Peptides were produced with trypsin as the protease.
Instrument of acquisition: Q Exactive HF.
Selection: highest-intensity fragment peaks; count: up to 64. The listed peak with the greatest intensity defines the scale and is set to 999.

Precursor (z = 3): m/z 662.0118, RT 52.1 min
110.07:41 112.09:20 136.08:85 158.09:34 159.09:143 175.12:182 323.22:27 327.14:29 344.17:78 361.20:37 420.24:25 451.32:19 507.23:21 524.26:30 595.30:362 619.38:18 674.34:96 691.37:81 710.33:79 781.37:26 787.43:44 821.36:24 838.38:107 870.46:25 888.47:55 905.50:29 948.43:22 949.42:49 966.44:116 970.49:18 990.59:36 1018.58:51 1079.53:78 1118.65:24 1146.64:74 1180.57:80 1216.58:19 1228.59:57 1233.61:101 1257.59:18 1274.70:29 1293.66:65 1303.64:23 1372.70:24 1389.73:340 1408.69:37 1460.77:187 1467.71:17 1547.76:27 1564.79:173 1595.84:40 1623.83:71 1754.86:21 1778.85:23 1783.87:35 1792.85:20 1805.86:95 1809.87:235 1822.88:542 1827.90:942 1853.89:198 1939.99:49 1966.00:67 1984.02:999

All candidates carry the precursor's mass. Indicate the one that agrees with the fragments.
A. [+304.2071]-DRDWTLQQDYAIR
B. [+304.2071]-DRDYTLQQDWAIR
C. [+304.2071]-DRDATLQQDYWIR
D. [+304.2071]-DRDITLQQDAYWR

The answer is D, [+304.2071]-DRDITLQQDAYWR. Count of matched b and y ions: 7 for A, 6 for B, 7 for C and 21 for D.

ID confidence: 99%
Fragment assignments:
| m/z | ion |
|---|---|
| 112.09 | Imm-R-17 |
| 136.08 | Imm-Y |
| 158.09 | y1-17 |
| 159.09 | Imm-W |
| 175.12 | y1 |
| 344.17 | y2-17 |
| 361.20 | y2 |
| 420.24 | b1 |
| 507.23 | y3-17 |
| 524.26 | y3 |
| 595.30 | y4 |
| 674.34 | b3-17 |
| 691.37 | b3 |
| 710.33 | y5 |
| 787.43 | b4-17 |
| 821.36 | y6-17 |
| 838.38 | y6 |
| 888.47 | b5-17 |
| 905.50 | b5 |
| 948.43 | y7-18 |
| 949.42 | y7-17 |
| 966.44 | y7 |
| 990.59 | a6 |
| 1018.58 | b6 |
| 1079.53 | y8 |
| 1118.65 | a7 |
| 1146.64 | b7 |
| 1180.57 | y9 |
| 1274.70 | b8 |
| 1293.66 | y10 |
| 1372.70 | b9-17 |
| 1389.73 | b9 |
| 1408.69 | y11 |
| 1460.77 | b10 |
| 1547.76 | y12-17 |
| 1564.79 | y12 |
| 1595.84 | a11 |
| 1623.83 | b11 |
| 1984.02 | prec |